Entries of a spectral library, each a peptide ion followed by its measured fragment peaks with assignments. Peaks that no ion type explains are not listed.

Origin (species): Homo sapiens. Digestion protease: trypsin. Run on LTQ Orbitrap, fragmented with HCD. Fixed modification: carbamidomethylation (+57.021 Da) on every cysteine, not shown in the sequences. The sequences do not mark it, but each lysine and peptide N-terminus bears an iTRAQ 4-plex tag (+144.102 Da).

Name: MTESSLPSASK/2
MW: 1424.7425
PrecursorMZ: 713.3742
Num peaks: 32
157.097 1 int(PS-28)
167.081 2 int(PS-18)
185.092 1 int(PS)
248.158 1 a(1)
274.192 1 y(1)-17
276.154 4 b(1)
291.218 17 y(1)
359.190 2 b(2)-18
360.240 3 y(2)-18
377.201 3 b(2)
378.250 33 y(2)
431.277 2 y(3)-18
449.287 14 y(3)
478.249 4 a(3)
488.232 3 b(3)-18
506.243 16 b(3)
518.309 2 y(4)-18
536.320 7 y(4)
575.265 8 b(4)-18
593.273 7 b(4)
615.362 6 y(5)-18
633.372 100 y(5)
652.314 2 a(5)
662.297 17 b(5)-18
680.306 8 b(5)
704.376 8 parent-18(2+)
746.455 6 y(6)
765.396 1 a(6)
775.381 11 b(6)-18
793.391 4 b(6)
833.487 3 y(7)
920.520 3 y(8)
Estimated probability: 99%

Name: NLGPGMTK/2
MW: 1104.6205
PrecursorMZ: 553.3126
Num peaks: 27
127.086 3 int(GP-28)
155.081 5 int(GP)
212.102 2 int(GPG)
231.160 9 a(1)
259.154 32 b(1)
274.190 3 y(1)-17
291.216 66 y(1)
344.244 8 a(2)
372.238 13 b(2)
374.254 5 y(2)-18
392.264 73 y(2)
412.232 6 b(3)-17
429.259 27 b(3)
505.294 3 y(3)-18
523.305 18 y(3)
544.320 4 parent-18(2+)
544.807 12 parent-17(2+)
562.315 2 y(4)-18
580.326 18 y(4)
583.332 10 b(5)
659.370 6 y(5)-18
677.378 100 y(5)
686.379 4 a(6)
714.376 6 b(6)
716.390 7 y(6)-18
734.400 90 y(6)
847.483 18 y(7)
Estimated probability: 99%